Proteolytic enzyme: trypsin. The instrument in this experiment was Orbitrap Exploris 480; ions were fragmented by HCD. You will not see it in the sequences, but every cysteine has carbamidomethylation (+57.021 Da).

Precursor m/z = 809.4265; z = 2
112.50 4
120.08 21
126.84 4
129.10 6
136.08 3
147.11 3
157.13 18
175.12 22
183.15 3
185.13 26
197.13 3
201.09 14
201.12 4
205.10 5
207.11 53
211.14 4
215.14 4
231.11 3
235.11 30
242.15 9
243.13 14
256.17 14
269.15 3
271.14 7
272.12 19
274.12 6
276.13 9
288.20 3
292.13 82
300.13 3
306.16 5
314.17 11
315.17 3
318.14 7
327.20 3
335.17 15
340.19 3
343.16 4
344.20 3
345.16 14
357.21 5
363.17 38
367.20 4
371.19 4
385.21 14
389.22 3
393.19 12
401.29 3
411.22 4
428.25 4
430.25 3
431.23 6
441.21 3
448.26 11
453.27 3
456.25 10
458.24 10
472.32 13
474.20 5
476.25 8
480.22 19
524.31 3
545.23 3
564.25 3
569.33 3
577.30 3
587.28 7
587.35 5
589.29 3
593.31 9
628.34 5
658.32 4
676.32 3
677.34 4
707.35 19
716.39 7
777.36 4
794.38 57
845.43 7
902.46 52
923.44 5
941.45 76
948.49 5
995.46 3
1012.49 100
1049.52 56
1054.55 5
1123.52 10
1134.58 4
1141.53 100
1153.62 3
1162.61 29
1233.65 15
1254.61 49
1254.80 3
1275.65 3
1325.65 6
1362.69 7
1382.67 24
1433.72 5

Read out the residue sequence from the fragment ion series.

Precursor: m/z 809.4265; charge: 2+; neutral mass: 1616.838 Da.

The y series goes from the C-terminus, and its starting value is water plus a proton (19.018):
y1 175.12: +156.10 = R
y2 288.20: +113.08 = L/I
y3 401.29: +113.09 = L/I
y4 472.32: +71.03 = A
y5 587.35: +115.03 = D
y7 845.43: +258.08 = perhaps E + E
y9 1049.52: +204.09 = a gap that may be F + G (this step gives no order)
y10 1162.61: +113.09 = L/I
y11 1233.65: +71.04 = A
y12 1362.69: +129.04 = E
y13 1433.72: +71.03 = A
Difference between MH+ and the last y ion: 184.13 = a gap that may be A + L/I (this step gives no order)

The b ions, taken from the N-terminus, build up from a proton (1.007):
b2 185.13: +184.12 = a gap that may be A + L/I (this step gives no order)
b3 256.17: +71.04 = A
b4 385.21: +129.04 = E
b5 456.25: +71.04 = A
b6 569.33: +113.08 = L/I
b7 716.39: +147.06 = F
b 902.46: +186.07 = a gap that may be W, or A + D, or E + G (this step gives no order)

Joining the ladders at b 716.39 and y 845.43: 57.03 = G
Joining the ladders at b 902.46 and y 845.43: 129.04 = E
Joining the ladders at b 902.46 and y 587.35: 129.04 = E

So far the sequence reads (184.12 Da)AEALFGEEDALLR, with masses in place of the unread parts. Leu and Ile weigh the same, so both are written L.

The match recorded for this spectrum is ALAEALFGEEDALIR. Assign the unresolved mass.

The gap of 184.12 is AL, calculated 184.121.
Whole peptide: calculated 1616.841 Da, measured 1616.838.

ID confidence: 99%
Peaks accounted for: 120.08 = imm. F; 157.13 = a2; 175.12 = y1; 185.13 = b2; 256.17 = b3; 272.12 = internal AEA; 288.20 = y2; 314.17 = internal LAE; 357.21 = a4; 367.20 = b4-H2O; 385.21 = b4; 389.22 = internal ALFG; 401.29 = y3; 428.25 = a5; 456.25 = b5; 472.32 = y4; 569.33 = b6; 587.35 = y5; 716.39 = b7; 845.43 = y7; 902.46 = b9; 1049.52 = y9; 1162.61 = y10; 1233.65 = y11; 1362.69 = y12; 1433.72 = y13
Further peaks fit a co-eluting peptide: SFGALEAFSNLSSMR/2 at m/z 808.89, with 235.11 = b2; 292.13 = b3; 306.16 = y2; 363.17 = b4; 393.19 = y3; 476.25 = b5; 480.22 = y4; 593.31 = y5; 676.32 = b7; 707.35 = y6; 794.38 = y7; 941.45 = y8; 1012.49 = y9; 1141.53 = y10; 1254.61 = y11; 1325.65 = y12; 1382.67 = y13